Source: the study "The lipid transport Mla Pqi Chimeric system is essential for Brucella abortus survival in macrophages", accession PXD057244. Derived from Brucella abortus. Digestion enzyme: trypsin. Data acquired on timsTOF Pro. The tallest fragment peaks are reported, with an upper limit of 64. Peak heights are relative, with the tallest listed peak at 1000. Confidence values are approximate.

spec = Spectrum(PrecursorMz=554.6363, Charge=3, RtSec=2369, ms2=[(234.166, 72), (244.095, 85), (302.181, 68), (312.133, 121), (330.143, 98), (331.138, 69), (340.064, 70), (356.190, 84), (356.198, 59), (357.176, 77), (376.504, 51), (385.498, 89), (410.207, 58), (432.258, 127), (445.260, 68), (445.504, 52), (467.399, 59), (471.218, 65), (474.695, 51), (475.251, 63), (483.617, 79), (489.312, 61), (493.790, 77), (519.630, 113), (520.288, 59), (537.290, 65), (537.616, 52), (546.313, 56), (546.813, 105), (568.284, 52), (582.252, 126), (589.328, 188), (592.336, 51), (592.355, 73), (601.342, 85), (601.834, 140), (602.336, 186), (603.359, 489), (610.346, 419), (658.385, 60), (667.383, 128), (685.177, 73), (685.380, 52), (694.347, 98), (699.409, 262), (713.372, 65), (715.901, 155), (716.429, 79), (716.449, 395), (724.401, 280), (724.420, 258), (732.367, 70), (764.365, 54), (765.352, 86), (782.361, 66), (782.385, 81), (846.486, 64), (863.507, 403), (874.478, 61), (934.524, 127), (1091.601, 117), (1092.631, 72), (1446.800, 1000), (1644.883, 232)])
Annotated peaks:
y4: 489.312
y5 +N: 603.359
y5++: 302.181
y6 +L: 716.449
y7 +F: 863.507
y7++: 432.258
y9 +DL: 1091.601
y9++: 546.313
y10++ +Q: 610.346
y12 +NL: 1446.800
b3 +SQN: 330.143
y6-NH3: 699.409
y7-NH3: 846.486
y10-H2O++: 601.342
y10-NH3++: 601.834
b3-H2O: 312.133
b7-NH3: 782.361
QNL internal: 356.190
LQD internal: 357.176
NLQD internal: 471.218
y10-NH3++ iso1: 602.336
Sequences that fit:
- SQNLQDLFLNSVRK - confident
Calculated monoisotopic mass: 1660.8897 Da | Precursor error: -1.6 ppm | Explained intensity: 53% | Cleavages seen: 8 of 13 | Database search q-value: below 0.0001 | Precursor neutral mass: 1660.887 Da